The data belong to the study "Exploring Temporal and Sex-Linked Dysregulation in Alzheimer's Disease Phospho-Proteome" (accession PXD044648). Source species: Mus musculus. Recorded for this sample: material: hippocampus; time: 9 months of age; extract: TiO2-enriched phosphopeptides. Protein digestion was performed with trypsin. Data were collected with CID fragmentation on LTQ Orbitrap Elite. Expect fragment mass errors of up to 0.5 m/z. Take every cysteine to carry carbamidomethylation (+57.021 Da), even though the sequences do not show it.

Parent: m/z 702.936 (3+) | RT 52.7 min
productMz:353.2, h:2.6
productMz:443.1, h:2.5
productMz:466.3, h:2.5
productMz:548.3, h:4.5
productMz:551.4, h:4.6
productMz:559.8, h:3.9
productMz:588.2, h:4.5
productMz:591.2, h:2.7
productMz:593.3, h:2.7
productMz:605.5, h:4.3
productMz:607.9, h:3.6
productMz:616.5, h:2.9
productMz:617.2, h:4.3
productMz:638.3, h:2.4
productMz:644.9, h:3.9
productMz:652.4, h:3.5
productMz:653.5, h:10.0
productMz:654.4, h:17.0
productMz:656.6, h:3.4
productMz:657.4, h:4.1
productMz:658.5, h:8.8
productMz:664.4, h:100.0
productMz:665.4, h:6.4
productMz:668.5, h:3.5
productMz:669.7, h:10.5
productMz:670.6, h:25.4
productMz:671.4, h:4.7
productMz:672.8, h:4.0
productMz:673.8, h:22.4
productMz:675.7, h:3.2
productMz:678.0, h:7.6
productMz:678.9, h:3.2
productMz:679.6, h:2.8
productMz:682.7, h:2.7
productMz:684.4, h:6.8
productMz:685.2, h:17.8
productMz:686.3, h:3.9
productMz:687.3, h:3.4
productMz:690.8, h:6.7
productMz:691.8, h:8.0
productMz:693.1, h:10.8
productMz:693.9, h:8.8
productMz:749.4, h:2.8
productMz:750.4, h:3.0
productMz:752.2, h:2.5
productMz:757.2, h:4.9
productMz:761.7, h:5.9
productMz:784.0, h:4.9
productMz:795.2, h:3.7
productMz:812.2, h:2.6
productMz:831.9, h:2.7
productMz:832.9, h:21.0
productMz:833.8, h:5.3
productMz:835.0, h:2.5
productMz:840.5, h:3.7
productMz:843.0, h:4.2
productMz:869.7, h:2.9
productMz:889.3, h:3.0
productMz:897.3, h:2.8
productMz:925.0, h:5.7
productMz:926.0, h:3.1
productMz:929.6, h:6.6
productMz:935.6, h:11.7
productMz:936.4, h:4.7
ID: EEALS[+79.9663]DGDDFRDSPADCK, probability 60%; EEALSDGDDFRDS[+79.9663]PADCK, probability 35%
Measured neutral mass: 2105.786 Da
Fragment assignments, assuming the first:
691.8	y12^2
832.9	y14^2
443.1	b4
897.3	b8
658.5	b11^2
684.4	b7-H3PO4
670.6	precursor-H3PO4^3